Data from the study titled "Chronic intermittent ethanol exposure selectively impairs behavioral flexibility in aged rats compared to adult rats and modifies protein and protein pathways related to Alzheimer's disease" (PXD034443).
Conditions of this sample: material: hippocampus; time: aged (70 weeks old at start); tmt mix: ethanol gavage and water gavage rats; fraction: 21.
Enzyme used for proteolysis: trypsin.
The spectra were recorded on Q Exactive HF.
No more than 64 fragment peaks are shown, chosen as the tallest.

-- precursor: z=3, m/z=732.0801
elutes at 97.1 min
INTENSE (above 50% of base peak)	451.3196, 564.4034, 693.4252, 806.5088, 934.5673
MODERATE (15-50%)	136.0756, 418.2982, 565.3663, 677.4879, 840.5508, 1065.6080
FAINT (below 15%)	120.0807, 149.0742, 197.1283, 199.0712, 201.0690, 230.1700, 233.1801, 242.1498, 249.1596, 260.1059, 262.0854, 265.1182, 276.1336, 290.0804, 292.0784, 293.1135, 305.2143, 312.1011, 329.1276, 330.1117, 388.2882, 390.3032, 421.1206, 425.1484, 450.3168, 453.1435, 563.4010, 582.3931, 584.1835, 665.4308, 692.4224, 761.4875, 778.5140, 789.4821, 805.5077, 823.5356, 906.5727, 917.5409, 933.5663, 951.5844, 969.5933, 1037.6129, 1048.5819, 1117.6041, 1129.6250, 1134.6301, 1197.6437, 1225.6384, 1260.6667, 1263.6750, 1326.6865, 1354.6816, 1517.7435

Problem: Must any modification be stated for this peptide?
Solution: Yes, it carries a TMTpro tag on the N-terminus, carbamidomethylation on C7 and a TMTpro tag on K12.

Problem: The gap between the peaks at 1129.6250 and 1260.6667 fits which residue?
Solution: The spacing of 131.0417 matches methionine (M), whose residue mass is 131.0405.

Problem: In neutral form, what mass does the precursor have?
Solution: First m/z − 1.00728, then × 3: 2193.218 Da.

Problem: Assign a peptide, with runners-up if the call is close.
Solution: [TMTpro]-LFQLQMC[Carbamidomethyl]EYLIK[TMTpro] 99%

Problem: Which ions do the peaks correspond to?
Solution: immonium F at 120.0807, immonium Y at 136.0756, QL internal at 242.1498, QM internal at 260.1059, C[Carbamidomethyl]E-28 internal at 262.0854, EY-28 internal at 265.1182, FQ internal at 276.1336, C[Carbamidomethyl]E internal at 290.0804, MC[Carbamidomethyl] internal at 292.0784, EY internal at 293.1135, tag ion at 305.2143, a1 at 390.3032, b1 at 418.2982, MC[Carbamidomethyl]E internal at 421.1206, y1 at 451.3196, C[Carbamidomethyl]EY internal at 453.1435, y2 at 564.4034, b2 at 565.3663, MC[Carbamidomethyl]EY internal at 584.1835, a3 at 665.4308, y3 at 677.4879, b3 at 693.4252, a4 at 778.5140, b4-17 at 789.4821, b4 at 806.5088, y4 at 840.5508, a5 at 906.5727, b5-17 at 917.5409, b5 at 934.5673, y5-18 at 951.5844, y5 at 969.5933, a6 at 1037.6129, b6-17 at 1048.5819, b6 at 1065.6080, y6 at 1129.6250, a7 at 1197.6437, b7 at 1225.6384, y7 at 1260.6667, a8 at 1326.6865, b8 at 1354.6816, b9 at 1517.7435

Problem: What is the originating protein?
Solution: Arf-GAP with SH3 domain, ANK repeat and PH domain-containing protein 1 (Asap1, Q1AAU6), residues 213 to 224.

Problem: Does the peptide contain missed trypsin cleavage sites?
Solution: Zero missed sites.

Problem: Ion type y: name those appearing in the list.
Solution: y1, y2, y3, y4, y5, y6 and y7.